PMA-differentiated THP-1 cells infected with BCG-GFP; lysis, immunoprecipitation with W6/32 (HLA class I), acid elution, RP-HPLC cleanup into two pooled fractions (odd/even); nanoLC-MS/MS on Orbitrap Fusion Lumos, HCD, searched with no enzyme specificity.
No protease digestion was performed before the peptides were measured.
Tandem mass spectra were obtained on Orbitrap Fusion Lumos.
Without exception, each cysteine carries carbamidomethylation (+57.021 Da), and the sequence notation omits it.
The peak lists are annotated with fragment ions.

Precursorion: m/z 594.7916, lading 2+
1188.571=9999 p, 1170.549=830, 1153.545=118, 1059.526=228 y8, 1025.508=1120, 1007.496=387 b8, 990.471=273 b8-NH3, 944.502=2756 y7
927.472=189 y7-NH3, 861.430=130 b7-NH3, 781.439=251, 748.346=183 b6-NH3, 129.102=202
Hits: {"EDARRHLEY": "90%"}
Modified residues: none | Calculated mass: 1187.5683 Da | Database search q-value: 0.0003 | Observed mass: 1187.569 Da | Order not shown by the fragments: A3-E8